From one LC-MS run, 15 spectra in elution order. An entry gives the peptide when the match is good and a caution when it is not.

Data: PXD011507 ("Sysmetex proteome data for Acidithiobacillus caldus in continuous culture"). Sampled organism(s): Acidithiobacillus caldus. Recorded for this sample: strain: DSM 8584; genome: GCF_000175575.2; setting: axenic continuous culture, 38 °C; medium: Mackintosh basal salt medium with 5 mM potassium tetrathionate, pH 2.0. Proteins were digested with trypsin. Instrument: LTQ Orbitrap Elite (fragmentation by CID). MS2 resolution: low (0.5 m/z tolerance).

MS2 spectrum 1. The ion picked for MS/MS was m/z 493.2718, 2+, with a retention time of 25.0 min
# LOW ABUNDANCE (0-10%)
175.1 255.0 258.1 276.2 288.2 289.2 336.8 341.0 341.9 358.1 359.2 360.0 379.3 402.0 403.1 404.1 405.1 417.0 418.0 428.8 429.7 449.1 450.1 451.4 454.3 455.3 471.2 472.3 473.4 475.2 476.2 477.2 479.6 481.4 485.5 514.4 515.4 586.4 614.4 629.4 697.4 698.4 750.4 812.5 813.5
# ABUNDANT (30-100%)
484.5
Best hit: EVKDPELR
How sure: 95%
Alternatives: none close
Theoretical neutral mass: 984.5240 Da
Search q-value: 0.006
Organism: Acidithiobacillus caldus
Measured neutral mass: 984.529 Da
Labelled peaks:
- y(1), 175.1
- y(2), 288.2
- y(6)^2, 379.3
- y(7)^2, 428.8
- b(4)-18, 454.3
- b(4), 472.3
- b(4)+i, 473.4
- parent-18^2, 484.5
- y(4), 514.4
- y(4)+i, 515.4
- y(5), 629.4

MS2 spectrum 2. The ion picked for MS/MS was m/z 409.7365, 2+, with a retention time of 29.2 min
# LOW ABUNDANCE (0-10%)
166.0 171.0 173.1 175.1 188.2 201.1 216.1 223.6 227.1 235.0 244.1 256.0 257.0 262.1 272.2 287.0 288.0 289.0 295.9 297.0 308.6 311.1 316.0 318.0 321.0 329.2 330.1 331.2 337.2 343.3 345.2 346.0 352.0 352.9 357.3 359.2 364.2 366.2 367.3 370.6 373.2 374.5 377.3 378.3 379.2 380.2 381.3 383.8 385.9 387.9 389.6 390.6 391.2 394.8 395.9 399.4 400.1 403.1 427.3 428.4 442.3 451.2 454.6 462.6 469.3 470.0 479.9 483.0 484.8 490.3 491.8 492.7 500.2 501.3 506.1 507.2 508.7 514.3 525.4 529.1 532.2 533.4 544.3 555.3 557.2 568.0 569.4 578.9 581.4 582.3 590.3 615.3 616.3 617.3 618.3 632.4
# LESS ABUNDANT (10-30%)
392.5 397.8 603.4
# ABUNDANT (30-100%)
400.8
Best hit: unidentified
Measured neutral mass: 817.458 Da

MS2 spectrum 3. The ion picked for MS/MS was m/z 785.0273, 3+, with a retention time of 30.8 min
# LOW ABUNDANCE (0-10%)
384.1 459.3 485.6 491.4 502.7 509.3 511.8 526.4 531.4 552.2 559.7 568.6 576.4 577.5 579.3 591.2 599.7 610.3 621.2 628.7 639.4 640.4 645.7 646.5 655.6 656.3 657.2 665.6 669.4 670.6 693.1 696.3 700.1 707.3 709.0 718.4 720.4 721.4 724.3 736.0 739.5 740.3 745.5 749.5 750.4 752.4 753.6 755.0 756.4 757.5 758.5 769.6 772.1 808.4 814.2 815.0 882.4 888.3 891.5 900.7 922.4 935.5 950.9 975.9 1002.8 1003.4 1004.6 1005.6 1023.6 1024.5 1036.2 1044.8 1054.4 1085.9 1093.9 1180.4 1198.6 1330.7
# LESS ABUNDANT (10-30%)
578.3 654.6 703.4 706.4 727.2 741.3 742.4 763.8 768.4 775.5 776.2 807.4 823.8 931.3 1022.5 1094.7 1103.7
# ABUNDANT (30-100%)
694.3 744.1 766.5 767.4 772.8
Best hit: no peptide assigned
Measured neutral mass: 2352.060 Da

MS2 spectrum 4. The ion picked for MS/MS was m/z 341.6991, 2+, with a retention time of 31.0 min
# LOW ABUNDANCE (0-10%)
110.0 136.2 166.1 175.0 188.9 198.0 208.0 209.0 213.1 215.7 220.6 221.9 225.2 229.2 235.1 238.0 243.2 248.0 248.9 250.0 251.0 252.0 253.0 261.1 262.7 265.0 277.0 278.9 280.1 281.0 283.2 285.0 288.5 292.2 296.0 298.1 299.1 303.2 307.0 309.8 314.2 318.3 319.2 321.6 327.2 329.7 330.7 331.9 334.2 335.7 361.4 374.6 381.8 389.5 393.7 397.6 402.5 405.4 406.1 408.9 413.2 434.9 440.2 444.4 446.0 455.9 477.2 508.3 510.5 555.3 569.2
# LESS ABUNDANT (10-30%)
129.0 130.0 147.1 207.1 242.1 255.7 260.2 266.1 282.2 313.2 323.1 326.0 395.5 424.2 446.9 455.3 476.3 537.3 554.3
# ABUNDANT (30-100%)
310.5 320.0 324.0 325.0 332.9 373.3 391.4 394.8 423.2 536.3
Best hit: QVPPGGK
How sure: 25%
Alternatives: none close
Measured neutral mass: 681.384 Da
Labelled peaks:
- y(1)-18, 129.0
- y(1), 147.1
- parent-18^2, 332.9
- y(5), 455.3
- b(6), 536.3
- y(6), 554.3
- y(6)+i, 555.3

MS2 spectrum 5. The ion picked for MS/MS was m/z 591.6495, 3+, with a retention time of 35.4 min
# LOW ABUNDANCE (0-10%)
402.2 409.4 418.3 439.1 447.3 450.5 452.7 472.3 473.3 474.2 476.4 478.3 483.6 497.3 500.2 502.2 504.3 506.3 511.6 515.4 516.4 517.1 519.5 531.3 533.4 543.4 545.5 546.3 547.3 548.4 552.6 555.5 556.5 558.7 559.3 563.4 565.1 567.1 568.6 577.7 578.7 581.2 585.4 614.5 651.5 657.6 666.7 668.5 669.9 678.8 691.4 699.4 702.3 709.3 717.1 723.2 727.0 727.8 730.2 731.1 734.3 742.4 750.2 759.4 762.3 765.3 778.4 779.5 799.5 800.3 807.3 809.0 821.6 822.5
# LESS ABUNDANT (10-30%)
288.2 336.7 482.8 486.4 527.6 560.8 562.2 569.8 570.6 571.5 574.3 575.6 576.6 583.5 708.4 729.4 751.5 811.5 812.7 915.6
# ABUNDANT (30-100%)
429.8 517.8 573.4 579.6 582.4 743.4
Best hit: ISRDQVTDGEVRELR
How sure: 90%
Alternatives: none close
Theoretical neutral mass: 1771.9177 Da
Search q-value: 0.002
Measured neutral mass: 1771.927 Da
Labelled peaks:
- y(2), 288.2
- y(5)^2, 336.7
- y(7)^2, 429.8
- b(4), 472.3
- y(4), 573.4
- b(5)-18, 582.4
- b(5)-18+i, 583.5
- b(12)-18^2, 669.9
- b(6), 699.4
- b(13)^2, 743.4
- b(8), 915.6

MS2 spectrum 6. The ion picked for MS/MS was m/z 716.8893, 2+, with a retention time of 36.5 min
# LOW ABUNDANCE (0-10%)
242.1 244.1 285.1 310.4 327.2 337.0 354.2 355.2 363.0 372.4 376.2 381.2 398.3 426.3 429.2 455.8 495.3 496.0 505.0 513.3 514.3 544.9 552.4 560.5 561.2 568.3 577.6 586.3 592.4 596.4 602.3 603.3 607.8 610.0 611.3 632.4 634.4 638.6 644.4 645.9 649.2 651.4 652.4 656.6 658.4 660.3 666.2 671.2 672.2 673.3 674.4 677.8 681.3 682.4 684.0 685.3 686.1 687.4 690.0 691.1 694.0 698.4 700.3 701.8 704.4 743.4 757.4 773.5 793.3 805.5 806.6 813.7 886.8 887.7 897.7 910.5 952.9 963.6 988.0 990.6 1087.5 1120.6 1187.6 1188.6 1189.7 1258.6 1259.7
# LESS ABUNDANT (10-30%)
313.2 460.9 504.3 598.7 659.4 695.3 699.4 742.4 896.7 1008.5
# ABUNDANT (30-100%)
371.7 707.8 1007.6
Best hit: AAVAIPHGNNELAR
How sure: 99%
Alternatives: none close
Theoretical neutral mass: 1431.7583 Da
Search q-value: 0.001
Measured neutral mass: 1431.764 Da
Labelled peaks:
- b(3), 242.1
- a(4), 285.1
- b(4), 313.2
- a(5), 398.3
- b(5), 426.3
- a(6) or y(9)-18^2, 495.3
- y(9)^2, 504.3
- y(5), 602.3
- y(6)-18, 698.4
- b(8)-18 or y(6)-17, 699.4
- parent-18^2, 707.8
- y(7), 773.5
- y(8), 910.5
- y(9), 1007.6
- y(9)+i, 1008.5
- y(10), 1120.6
- b(12), 1187.6
- b(12)+i, 1188.6
- b(13), 1258.6
- b(13)+i, 1259.7

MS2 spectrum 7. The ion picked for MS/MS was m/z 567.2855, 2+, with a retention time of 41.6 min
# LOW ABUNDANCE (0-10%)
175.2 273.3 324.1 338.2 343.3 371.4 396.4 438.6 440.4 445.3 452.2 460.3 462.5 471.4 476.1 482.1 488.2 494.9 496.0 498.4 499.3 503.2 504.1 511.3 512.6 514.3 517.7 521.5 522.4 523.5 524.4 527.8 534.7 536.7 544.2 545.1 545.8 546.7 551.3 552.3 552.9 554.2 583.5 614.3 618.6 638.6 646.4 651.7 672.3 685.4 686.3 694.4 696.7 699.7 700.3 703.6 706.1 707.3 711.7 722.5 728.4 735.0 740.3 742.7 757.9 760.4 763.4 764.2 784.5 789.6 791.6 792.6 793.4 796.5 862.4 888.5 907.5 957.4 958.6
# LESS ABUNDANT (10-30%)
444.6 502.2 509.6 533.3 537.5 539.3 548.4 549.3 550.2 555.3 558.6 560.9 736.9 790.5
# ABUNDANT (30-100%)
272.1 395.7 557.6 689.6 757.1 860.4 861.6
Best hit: unidentified
Measured neutral mass: 1132.556 Da

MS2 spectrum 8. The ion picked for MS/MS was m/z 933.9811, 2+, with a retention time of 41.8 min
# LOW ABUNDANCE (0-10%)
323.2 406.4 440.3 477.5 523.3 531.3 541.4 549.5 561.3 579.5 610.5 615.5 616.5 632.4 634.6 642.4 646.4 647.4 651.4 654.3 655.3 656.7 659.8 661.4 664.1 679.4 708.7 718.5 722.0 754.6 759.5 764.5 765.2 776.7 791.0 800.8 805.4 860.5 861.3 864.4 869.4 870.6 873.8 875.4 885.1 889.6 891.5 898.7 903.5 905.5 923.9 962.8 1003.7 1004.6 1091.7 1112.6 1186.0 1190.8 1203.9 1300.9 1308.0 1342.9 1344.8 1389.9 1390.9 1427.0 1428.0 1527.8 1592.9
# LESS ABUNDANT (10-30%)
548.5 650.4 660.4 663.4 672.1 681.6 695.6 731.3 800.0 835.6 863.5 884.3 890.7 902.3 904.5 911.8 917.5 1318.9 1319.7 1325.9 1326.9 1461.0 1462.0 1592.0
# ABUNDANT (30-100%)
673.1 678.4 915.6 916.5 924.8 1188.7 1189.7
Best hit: unknown
Measured neutral mass: 1865.948 Da

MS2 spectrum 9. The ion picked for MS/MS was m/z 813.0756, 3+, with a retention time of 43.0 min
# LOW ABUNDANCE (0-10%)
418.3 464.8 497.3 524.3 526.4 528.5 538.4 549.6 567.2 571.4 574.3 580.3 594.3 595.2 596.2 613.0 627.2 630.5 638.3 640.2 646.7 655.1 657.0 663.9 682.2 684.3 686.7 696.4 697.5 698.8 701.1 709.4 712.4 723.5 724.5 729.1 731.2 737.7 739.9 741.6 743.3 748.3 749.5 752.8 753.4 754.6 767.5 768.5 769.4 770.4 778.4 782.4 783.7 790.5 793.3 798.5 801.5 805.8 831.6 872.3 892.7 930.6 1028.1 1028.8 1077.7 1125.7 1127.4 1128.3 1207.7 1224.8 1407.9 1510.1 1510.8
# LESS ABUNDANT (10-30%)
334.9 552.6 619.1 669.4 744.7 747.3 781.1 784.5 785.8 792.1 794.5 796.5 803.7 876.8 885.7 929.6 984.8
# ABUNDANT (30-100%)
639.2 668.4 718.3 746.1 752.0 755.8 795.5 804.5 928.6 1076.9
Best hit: LATPSPSPRPSAEAM(+15.99)PYPPMPAR
How sure: 99%
Alternatives: none close
Theoretical neutral mass: 2436.1930 Da
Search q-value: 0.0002
Organism: Acidithiobacillus caldus
Measured neutral mass: 2436.205 Da
Labelled peaks:
- y(6)^2, 334.9
- b(6), 567.2
- y(5), 571.4
- y(18)^3, 657.0
- y(6), 668.4
- y(6)+i, 669.4
- y(20)^3, 718.3
- y(21)^3, 752.0
- b(15)^2, 755.8
- b(16)^2, 803.7
- b(17)^2, 885.7
- y(8), 928.6
- y(8)+i, 929.6
- y(18)^2, 984.8
- y(19)^2, 1028.1
- y(20)^2, 1076.9

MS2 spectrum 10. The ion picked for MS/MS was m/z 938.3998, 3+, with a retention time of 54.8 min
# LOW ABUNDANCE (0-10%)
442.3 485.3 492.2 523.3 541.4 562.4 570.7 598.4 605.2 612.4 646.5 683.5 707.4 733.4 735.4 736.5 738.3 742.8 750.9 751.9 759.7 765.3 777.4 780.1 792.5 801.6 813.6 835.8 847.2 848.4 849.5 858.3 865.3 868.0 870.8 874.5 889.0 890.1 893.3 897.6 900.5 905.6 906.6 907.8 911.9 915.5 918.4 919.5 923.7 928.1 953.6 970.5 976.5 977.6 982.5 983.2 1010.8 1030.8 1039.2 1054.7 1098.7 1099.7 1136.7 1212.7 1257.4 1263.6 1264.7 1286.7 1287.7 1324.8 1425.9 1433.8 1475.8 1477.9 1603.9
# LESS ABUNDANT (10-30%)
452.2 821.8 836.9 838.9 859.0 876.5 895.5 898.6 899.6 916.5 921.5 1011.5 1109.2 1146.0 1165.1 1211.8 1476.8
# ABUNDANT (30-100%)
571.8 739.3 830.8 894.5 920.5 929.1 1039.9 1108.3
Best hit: unknown
Measured neutral mass: 2812.178 Da

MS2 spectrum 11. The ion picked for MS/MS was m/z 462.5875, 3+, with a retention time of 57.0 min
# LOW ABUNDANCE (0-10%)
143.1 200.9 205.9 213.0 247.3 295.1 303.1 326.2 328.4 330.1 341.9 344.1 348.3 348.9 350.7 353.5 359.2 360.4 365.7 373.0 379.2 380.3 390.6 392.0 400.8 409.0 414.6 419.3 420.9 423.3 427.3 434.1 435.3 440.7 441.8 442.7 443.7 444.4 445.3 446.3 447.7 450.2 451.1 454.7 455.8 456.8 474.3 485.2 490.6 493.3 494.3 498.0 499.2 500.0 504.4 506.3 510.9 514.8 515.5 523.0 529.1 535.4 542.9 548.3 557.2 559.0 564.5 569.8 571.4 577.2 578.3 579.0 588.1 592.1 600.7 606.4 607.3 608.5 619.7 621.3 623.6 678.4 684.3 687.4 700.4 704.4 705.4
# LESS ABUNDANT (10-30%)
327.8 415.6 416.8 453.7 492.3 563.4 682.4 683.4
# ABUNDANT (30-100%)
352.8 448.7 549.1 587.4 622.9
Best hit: FLRQHPDLFGR
How sure: 98%
Alternatives: none close
Theoretical neutral mass: 1384.7364 Da
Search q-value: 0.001
Organism: Acidithiobacillus caldus
Measured neutral mass: 1384.741 Da
Labelled peaks:
- y(6)^2, 352.8
- y(3), 379.2
- b(7)^2, 447.7
- y(4), 492.3
- y(4)+i, 493.3
- y(9)^2, 563.4
- y(5), 607.3
- y(5)+i, 608.5
- b(5), 682.4
- b(5)+i, 683.4
- y(6), 704.4
- y(6)+i, 705.4

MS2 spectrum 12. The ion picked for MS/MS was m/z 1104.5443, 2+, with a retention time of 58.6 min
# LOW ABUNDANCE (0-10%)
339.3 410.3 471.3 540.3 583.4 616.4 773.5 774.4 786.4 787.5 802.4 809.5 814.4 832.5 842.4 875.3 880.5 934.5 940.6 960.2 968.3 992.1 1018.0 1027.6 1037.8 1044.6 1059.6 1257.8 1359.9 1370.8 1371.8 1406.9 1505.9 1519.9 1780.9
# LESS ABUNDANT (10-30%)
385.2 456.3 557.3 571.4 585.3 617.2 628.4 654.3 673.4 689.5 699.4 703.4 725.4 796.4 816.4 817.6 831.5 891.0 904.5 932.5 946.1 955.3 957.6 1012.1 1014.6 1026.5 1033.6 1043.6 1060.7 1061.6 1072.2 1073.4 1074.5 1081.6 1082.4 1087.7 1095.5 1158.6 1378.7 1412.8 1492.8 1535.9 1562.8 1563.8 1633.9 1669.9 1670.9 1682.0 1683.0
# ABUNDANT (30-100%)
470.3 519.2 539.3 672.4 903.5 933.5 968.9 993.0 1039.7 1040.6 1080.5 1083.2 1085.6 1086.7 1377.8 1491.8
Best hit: SVLGAFAANPTVFHAADGSGYR
How sure: 90%
Alternatives: none close
Theoretical neutral mass: 2207.0760 Da
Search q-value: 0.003
Measured neutral mass: 2207.074 Da
Labelled peaks:
- b(4)-18, 339.3
- b(5)-18, 410.3
- y(5), 539.3
- y(5)+i, 540.3
- b(6)-18, 557.3
- b(7)-18, 628.4
- y(6), 654.3
- a(8) or y(13)^2, 689.5
- b(8)-18, 699.4
- y(7), 725.4
- y(8), 796.4
- b(9)-17, 814.4
- y(16)^2, 817.6
- b(9), 831.5
- b(9)+i, 832.5
- y(17)^2, 891.0
- y(9), 933.5
- y(9)+i, 934.5
- y(19)^2, 955.3
- y(10), 1080.5
- y(10)+i, 1081.6
- parent-18^2, 1095.5
- y(13), 1377.8
- y(13)+i, 1378.7
- b(14), 1412.8
- y(14), 1491.8
- y(14)+i, 1492.8
- y(15), 1562.8
- y(15)+i, 1563.8
- y(16), 1633.9
- b(17), 1669.9
- b(17)+i, 1670.9
- y(17), 1780.9

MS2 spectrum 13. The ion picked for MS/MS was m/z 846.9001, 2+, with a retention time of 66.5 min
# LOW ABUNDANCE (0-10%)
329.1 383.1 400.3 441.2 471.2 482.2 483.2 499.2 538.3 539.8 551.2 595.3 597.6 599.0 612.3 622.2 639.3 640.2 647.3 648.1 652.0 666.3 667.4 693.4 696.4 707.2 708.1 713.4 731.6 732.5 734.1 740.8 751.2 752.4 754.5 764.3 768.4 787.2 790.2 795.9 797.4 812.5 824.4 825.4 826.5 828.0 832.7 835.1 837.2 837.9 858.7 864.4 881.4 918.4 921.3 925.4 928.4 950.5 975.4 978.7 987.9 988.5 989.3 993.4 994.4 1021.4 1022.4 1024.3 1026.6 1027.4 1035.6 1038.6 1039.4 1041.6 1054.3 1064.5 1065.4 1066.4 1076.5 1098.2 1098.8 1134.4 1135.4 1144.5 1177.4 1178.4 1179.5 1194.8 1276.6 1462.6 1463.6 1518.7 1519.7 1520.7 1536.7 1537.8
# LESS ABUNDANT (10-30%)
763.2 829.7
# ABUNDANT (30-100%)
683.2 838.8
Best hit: unassigned
Measured neutral mass: 1691.786 Da

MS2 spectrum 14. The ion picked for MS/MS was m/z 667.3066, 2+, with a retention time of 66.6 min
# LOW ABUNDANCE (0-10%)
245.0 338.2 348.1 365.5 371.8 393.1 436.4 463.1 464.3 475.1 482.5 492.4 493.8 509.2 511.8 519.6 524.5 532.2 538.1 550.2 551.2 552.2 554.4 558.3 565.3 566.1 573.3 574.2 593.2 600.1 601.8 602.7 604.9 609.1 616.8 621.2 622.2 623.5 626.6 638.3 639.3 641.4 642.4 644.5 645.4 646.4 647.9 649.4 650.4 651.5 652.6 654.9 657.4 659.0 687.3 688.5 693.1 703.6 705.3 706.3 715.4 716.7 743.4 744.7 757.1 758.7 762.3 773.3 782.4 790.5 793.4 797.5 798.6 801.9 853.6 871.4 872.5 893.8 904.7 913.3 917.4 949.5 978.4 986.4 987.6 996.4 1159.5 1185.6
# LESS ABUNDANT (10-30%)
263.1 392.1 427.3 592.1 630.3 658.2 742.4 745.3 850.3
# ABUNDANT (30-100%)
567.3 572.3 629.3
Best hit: no peptide assigned
Measured neutral mass: 1332.599 Da

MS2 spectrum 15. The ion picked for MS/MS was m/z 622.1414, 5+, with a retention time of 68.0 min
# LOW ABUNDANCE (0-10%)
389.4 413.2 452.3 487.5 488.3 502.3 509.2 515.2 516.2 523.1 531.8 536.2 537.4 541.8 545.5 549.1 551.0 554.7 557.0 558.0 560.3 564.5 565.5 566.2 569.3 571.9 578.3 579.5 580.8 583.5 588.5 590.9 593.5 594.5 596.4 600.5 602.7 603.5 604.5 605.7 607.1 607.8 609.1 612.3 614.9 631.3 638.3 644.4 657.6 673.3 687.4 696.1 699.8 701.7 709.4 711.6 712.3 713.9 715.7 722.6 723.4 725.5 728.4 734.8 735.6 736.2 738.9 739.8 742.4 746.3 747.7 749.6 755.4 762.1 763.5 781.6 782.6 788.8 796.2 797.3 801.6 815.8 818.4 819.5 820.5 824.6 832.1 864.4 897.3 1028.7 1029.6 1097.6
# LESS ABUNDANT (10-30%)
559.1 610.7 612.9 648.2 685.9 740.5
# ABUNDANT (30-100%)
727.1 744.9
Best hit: unidentified
Measured neutral mass: 3105.671 Da